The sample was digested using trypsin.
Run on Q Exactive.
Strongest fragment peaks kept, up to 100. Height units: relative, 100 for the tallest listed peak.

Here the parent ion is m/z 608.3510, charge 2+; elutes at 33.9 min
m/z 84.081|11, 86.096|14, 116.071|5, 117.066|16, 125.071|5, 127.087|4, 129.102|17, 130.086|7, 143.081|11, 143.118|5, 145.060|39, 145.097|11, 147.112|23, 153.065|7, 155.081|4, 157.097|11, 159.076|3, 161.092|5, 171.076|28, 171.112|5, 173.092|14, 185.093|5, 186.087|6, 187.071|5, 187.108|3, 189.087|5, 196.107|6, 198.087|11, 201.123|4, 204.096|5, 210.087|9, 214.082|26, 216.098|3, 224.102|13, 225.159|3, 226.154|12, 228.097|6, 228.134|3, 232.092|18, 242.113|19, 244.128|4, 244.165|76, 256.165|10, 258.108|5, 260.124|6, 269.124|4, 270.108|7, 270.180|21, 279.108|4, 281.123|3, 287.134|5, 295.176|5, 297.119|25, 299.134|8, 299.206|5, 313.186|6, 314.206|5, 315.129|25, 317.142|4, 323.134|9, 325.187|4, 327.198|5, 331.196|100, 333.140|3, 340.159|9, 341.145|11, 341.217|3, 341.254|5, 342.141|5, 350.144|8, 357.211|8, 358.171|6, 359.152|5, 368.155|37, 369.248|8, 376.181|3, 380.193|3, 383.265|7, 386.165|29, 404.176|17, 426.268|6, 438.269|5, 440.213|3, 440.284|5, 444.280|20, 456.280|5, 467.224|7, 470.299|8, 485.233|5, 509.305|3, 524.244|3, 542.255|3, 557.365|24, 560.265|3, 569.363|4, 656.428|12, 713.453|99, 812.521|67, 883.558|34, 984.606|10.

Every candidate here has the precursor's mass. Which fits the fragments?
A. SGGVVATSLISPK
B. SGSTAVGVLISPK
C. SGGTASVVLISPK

B fits best. The number of matched b and y ions is 6 for A, 15 for B and 8 for C.

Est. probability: 0.99
Fragment matches: 84.081 = immonium K-NH3, 86.096 = immonium L/I, 117.066 = a2+, 129.102 = y1-H2O+, 130.086 = y1-NH3+, 143.118 = int(AV-CO), 145.060 = b2+, 145.097 = int(TA-CO), 147.112 = y1+, 155.081 = int(TA-H2O), 157.097 = int(VG), 161.092 = int(ST-CO), 171.076 = int(ST-H2O), 171.112 = int(AV), 173.092 = int(TA), 185.093 = int(SP), 189.087 = int(ST), 201.123 = int(IS), 204.096 = a3+, 214.082 = b3-H2O+, 226.154 = y2-H2O+, 228.134 = int(AVG), 232.092 = b3+, 242.113 = int(STA-H2O), 244.165 = y2+, 256.165 = int(VGV), 260.124 = int(STA), 270.180 = int(GVL), 313.186 = y3-H2O+, 314.206 = int(LIS), 315.129 = b4-H2O+, 317.142 = int(GSTA), 331.196 = y3+, 333.140 = b4+, 369.248 = int(VGVL), 376.181 = a5+, 383.265 = int(GVLI), 386.165 = b5-H2O+, 404.176 = b5+, 426.268 = y4-H2O+, 444.280 = y4+, 485.233 = b6-H2O+, 542.255 = b7-H2O+, 557.365 = y5+, 560.265 = b7+, 656.428 = y6+, 713.453 = y7+, 812.521 = y8+, 883.558 = y9+, 984.606 = y10+